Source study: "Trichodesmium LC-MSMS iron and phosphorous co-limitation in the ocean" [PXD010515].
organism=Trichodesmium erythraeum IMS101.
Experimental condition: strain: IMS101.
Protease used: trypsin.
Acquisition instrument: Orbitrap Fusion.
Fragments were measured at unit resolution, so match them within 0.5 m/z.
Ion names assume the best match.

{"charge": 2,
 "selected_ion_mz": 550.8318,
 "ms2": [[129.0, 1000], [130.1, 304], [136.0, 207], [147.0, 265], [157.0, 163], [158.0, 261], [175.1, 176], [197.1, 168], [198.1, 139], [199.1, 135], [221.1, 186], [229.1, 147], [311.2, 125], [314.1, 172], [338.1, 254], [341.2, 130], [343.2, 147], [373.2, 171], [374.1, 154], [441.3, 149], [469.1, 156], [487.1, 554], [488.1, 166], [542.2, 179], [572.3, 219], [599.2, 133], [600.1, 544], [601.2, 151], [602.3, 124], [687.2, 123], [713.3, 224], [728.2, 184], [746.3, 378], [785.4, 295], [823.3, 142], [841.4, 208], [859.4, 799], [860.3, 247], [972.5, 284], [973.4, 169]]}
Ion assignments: {"147.0": "y1 +K", "373.2": "y3 +LI", "746.3": "y6 +DEE", "859.4": "y7 +L", "972.5": "y8 +I", "487.1": "y8(2+)", "599.2": "b5", "728.2": "b6 +E", "841.4": "b7 +L", "129.0": "y1-H2O", "338.1": "b3-NH3", "823.3": "b7-H2O", "860.3": "y7+i", "973.4": "y8+i"}
Sequences that fit:
- KILDEELIK	secure
Mods: none; Theoretical neutral mass: 1099.6489 Da; Precursor mass error: +0.2 ppm; Matched intensity: 49%; Bonds covered: 7 of 8; Precursor neutral mass: 1099.649 Da; Stretches of unproven order: D4-E5